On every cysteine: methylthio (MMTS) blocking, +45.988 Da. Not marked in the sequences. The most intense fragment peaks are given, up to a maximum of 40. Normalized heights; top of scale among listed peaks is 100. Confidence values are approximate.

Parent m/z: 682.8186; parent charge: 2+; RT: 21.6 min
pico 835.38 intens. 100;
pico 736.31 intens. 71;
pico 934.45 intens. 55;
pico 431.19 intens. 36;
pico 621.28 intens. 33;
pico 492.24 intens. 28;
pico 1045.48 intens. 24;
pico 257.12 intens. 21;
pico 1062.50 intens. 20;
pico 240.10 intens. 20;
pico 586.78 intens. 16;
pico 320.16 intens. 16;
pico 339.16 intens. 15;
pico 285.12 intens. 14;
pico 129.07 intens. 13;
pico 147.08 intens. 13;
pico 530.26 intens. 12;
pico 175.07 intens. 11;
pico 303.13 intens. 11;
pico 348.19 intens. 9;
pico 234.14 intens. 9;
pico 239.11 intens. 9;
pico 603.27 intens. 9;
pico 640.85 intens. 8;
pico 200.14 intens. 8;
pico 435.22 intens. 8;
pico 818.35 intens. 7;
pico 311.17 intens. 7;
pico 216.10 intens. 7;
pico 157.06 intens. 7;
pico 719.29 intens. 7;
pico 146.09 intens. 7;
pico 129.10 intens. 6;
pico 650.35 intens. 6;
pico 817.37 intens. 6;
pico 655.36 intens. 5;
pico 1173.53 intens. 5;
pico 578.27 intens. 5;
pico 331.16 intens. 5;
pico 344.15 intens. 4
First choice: SSQQVVDEGSNSK
Confidence: almost certain, 99%
Modifications: none
Formula: C53H89N17O25
Explained intensity: 82%
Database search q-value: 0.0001
From protein: EDR1/CTR1/ARMC3-like peptidase-like domain-containing protein (AXG93_1865s1260, A0A176WG91)
Residues: 623-635
Taxon: Marchantia polymorpha
Neutral mass: 1363.623 Da
Order taken from the database: S12-K13
Identified fragments: 234.14: y(2), 348.19: y(3), 435.22: y(4), 492.24: y(5), 621.28: y(6), 736.31: y(7), 835.38: y(8), 934.45: y(9), 1062.50: y(10), 175.07: b(2), 303.13: b(3), 431.19: b(4), 530.26: b(5), 129.10: y(1)-H2O, 331.16: y(3)-NH3, 603.27: y(6)-H2O, 719.29: y(7)-NH3, 817.37: y(8)-H2O, 818.35: y(8)-NH3, 1045.48: y(10)-NH3, 1173.53: y(11)-NH3, 586.78: y(11)-H2O 2+, 157.06: b(2)-H2O, 285.12: b(3)-H2O, 147.08: a(2), 216.10: internal SQ, 257.12: internal QQ, 344.15: internal SQQ

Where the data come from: The sample derives from Marchantia polymorpha. Peptides were produced with trypsin as the protease. MS2 spectra: HCD, acquired on Orbitrap Exploris 480.